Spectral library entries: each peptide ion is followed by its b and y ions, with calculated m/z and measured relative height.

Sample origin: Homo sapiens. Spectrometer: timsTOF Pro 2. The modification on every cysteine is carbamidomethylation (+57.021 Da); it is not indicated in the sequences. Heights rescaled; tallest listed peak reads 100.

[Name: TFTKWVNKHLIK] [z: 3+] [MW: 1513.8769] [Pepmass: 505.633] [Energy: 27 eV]
m/z & int & assignment \\
260.197 & 38 & y2+ \\
350.171 & 38 & b3+ \\
373.281 & 16 & y3+ \\
426.277 & 50 & y7++ \\
439.232 & 41 & b7++ \\
478.266 & 28 & b4+ \\
510.340 & 40 & y4+ \\
519.316 & 22 & y8++ \\
571.809 & 21 & b9++ \\
583.364 & 59 & y9++ \\
628.351 & 8 & b10++ \\
633.888 & 100 & y10++ \\
638.435 & 45 & y5+ \\
664.345 & 9 & b5+ \\
707.422 & 59 & y11++ \\
752.478 & 8 & y6+ \\
763.414 & 25 & b6+ \\
851.546 & 55 & y7+ \\
1037.625 & 8 & y8+ \\

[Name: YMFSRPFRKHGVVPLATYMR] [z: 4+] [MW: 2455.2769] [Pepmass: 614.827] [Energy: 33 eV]
m/z & int & assignment \\
306.159 & 9 & y2+ \\
426.226 & 7 & y7++ \\
469.223 & 47 & y3+ \\
525.294 & 35 & y9++ \\
543.271 & 27 & b8++ \\
570.270 & 29 & y4+ \\
641.308 & 100 & y5+ \\
685.313 & 9 & b5+ \\
686.382 & 42 & y12++ \\
704.359 & 29 & b11++ \\
753.893 & 17 & b12++ \\
754.392 & 19 & y6+ \\
803.427 & 18 & b13++ \\
837.967 & 55 & y14++ \\
851.444 & 34 & y7+ \\
851.954 & 21 & b14++ \\
908.496 & 18 & b15++ \\
929.434 & 7 & b7+ \\
944.014 & 15 & b16++ \\
964.544 & 8 & y16++ \\

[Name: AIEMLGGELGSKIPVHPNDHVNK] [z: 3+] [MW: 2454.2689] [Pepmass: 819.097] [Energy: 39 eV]
m/z & int & assignment \\
261.156 & 37 & y2+ \\
314.171 & 100 & b3+ \\
445.212 & 38 & b4+ \\
480.736 & 39 & y8++ \\
497.283 & 66 & y4+ \\
558.296 & 22 & b5+ \\
578.797 & 43 & y10++ \\
612.310 & 49 & y5+ \\
615.317 & 13 & b6+ \\
635.339 & 30 & y11++ \\
650.352 & 13 & b13++ \\
699.386 & 51 & y12++ \\
726.353 & 56 & y6+ \\
742.902 & 12 & y13++ \\
771.413 & 78 & y14++ \\
801.381 & 24 & b8+ \\
816.943 & 94 & b16++ \\
823.406 & 61 & y7+ \\
827.955 & 27 & y15++ \\
892.476 & 58 & y16++ \\
920.987 & 65 & y17++ \\
922.490 & 79 & b18++ \\
949.498 & 75 & y18++ \\
960.465 & 24 & y8+ \\
980.004 & 12 & b19++ \\
1006.040 & 43 & y19++ \\
1071.560 & 26 & y20++ \\
1098.068 & 33 & b21++ \\
1136.081 & 62 & y21++ \\
1156.586 & 90 & y10+ \\
1269.670 & 12 & y11+ \\
1541.818 & 11 & y14+ \\

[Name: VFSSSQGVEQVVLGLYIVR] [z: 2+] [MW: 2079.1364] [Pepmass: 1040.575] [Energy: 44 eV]
m/z & int & assignment \\
274.187 & 27 & y2+ \\
387.271 & 94 & y3+ \\
421.208 & 51 & b4+ \\
508.240 & 66 & b5+ \\
550.335 & 100 & y4+ \\
636.299 & 57 & b6+ \\
663.419 & 23 & y5+ \\
693.320 & 22 & b7+ \\
720.440 & 68 & y6+ \\
792.389 & 45 & b8+ \\
833.524 & 58 & y7+ \\
921.431 & 69 & b9+ \\
932.593 & 46 & y8+ \\
1031.661 & 11 & y9+ \\
1049.490 & 49 & b10+ \\
1148.558 & 38 & b11+ \\
1159.720 & 22 & y10+ \\
1247.627 & 23 & b12+ \\
1288.762 & 48 & y11+ \\
1360.711 & 38 & b13+ \\
1417.732 & 45 & b14+ \\
1444.852 & 44 & y13+ \\
1530.816 & 23 & b15+ \\

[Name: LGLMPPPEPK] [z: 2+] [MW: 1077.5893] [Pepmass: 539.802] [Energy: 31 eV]
m/z & int & assignment \\
244.166 & 32 & y2+ \\
284.197 & 36 & b3+ \\
373.208 & 20 & y3+ \\
470.261 & 30 & y4+ \\
567.314 & 100 & y5+ \\
664.366 & 60 & y6+ \\
795.407 & 4 & y7+ \\
835.438 & 4 & b8+ \\
965.512 & 9 & y9+ \\

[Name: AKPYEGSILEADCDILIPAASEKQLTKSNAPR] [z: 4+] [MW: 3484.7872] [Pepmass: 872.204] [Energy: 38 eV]
m/z & int & assignment \\
460.255 & 55 & b4+ \\
544.284 & 17 & y5+ \\
589.298 & 17 & b5+ \\
637.817 & 49 & b12++ \\
646.320 & 89 & b6+ \\
672.379 & 85 & y6+ \\
679.873 & 34 & y12++ \\
715.392 & 18 & y13++ \\
750.910 & 89 & y14++ \\
773.426 & 18 & y7+ \\
775.346 & 92 & b14++ \\
799.436 & 82 & y15++ \\
831.888 & 55 & b15++ \\
846.436 & 38 & b8+ \\
855.979 & 100 & y16++ \\
886.510 & 35 & y8+ \\
888.430 & 69 & b16++ \\
912.521 & 89 & y17++ \\
944.972 & 40 & b17++ \\
959.520 & 43 & b9+ \\
969.063 & 38 & y18++ \\
1026.576 & 72 & y19++ \\
1088.562 & 58 & b10+ \\
1142.664 & 15 & y10+ \\
1159.599 & 37 & b11+ \\
1164.105 & 34 & y21++ \\
1274.626 & 48 & b12+ \\
1597.866 & 65 & y15+ \\

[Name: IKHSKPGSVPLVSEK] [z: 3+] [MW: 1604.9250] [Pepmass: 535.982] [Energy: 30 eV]
m/z & int & assignment \\
336.700 & 69 & y6++ \\
363.187 & 19 & y3+ \\
379.245 & 37 & b3+ \\
462.256 & 64 & y4+ \\
466.277 & 54 & b4+ \\
506.787 & 15 & y10++ \\
572.846 & 76 & b11++ \\
575.340 & 16 & y5+ \\
594.372 & 58 & b5+ \\
622.380 & 16 & b12++ \\
672.393 & 100 & y6+ \\
682.880 & 69 & y13++ \\
771.461 & 31 & y7+ \\
915.515 & 24 & y9+ \\
934.547 & 43 & b9+ \\
1012.567 & 19 & y10+ \\
1031.600 & 36 & b10+ \\
1140.662 & 42 & y11+ \\